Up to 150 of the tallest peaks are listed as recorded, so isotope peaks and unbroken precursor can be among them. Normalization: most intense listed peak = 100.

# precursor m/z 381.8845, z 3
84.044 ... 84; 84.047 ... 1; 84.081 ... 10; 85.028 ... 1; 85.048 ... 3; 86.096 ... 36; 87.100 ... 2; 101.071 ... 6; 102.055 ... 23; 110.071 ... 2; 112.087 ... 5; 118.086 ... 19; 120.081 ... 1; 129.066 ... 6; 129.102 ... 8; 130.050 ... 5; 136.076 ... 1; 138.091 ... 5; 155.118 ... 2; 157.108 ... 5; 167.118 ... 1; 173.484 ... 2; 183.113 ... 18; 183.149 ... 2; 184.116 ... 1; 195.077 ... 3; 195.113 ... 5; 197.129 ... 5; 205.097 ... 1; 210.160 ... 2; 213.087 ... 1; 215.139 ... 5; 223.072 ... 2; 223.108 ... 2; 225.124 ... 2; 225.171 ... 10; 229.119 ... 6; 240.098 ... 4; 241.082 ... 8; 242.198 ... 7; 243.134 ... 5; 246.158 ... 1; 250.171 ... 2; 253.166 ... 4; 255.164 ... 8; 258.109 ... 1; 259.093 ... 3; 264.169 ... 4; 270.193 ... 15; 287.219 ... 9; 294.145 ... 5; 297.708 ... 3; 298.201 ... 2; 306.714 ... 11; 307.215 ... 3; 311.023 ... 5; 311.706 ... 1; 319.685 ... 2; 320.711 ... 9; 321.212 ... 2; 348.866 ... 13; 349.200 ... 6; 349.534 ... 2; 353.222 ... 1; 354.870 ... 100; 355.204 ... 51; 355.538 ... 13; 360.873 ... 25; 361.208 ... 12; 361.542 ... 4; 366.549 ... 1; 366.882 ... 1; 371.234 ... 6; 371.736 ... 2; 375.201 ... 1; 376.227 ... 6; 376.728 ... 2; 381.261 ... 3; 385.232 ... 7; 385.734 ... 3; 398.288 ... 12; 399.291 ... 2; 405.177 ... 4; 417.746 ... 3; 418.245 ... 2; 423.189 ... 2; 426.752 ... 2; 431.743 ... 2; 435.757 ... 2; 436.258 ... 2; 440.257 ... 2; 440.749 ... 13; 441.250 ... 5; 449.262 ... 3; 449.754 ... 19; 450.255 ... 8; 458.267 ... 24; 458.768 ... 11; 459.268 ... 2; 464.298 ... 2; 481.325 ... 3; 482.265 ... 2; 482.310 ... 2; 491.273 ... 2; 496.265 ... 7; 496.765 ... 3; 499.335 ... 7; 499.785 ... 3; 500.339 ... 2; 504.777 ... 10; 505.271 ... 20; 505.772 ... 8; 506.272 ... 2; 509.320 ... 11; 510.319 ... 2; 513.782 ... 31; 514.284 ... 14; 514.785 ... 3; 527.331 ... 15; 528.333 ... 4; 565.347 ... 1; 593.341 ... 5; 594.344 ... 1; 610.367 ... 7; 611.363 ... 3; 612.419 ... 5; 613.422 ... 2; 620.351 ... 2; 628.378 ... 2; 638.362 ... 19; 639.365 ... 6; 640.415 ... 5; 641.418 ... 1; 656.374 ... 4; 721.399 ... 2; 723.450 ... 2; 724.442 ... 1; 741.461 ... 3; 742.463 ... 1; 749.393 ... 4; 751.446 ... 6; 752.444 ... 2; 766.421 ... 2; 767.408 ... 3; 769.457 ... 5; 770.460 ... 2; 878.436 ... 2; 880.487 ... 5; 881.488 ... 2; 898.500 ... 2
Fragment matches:
118.086: y(1) +V
270.193: b(2) +RL
398.288: b(3) +K
527.331: b(4) +E
264.169: b(4)^2+
640.415: b(5) +L
320.711: b(5)^2+
769.457: b(6) +E
385.232: b(6)^2+
898.500: b(7) +E
449.754: b(7)^2+
513.782: b(8)^2+ +Q
229.119: y(2)-NH3
253.166: b(2)-NH3
509.320: b(4)-H2O
255.164: b(4)-H2O^2+
311.706: b(5)-H2O^2+
751.446: b(6)-H2O
376.227: b(6)-H2O^2+
880.487: b(7)-H2O
440.749: b(7)-H2O^2+
504.777: b(8)-H2O^2+
505.271: b(8)-NH3^2+
242.198: a(2)
499.335: a(4)
612.419: a(5)
741.461: a(6)
84.044: E-H2O immonium
84.081: K-NH3 immonium
86.096: L/I immonium
101.071: Q immonium
102.055: E immonium
112.087: R-NH3 immonium
87.100: L/I immonium isotope
321.212: b(5)^2+ isotope
376.728: b(6)-H2O^2+ isotope
385.734: b(6)^2+ isotope
399.291: b(3) isotope
441.250: b(7)-H2O^2+ isotope
450.255: b(7)^2+ isotope
500.339: a(4) isotope
505.772: b(8)-NH3^2+ isotope
506.272: b(8)-NH3^2+ 2nd isotope
510.319: b(4)-H2O isotope
514.284: b(8)^2+ isotope
514.785: b(8)^2+ 2nd isotope
528.333: b(4) isotope
613.422: a(5) isotope
641.418: b(5) isotope
742.463: a(6) isotope
752.444: b(6)-H2O isotope
770.460: b(6) isotope
881.488: b(7)-H2O isotope
Best hit: RLKELEEQV (confident, 99%)
PTMs: none
Mass error: +1.9 ppm
Share of listed intensity explained: 46%
Bond coverage: 7 of 8
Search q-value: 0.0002
Organism: Homo sapiens
Observed mass: 1142.632 Da
Residues whose order the peaks leave open: R1-L2

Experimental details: The biological source of the sample is Homo sapiens. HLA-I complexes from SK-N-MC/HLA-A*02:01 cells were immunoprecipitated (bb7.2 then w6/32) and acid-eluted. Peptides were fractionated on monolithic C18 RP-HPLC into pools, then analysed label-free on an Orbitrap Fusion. Recorded for this sample: run type: fraction series; strain: SK-N-MC expressing HLA-A*02:01; material: cells; health: Ewing sarcoma; treatment: interferon gamma; dose: 100 IU/mL; time: 24 h; extract: HLA class I peptides (bb7.2 immunoprecipitation); fraction: 5. No enzymatic digestion preceded the measurement of these peptides. How were the spectra acquired? On Orbitrap Fusion, using HCD.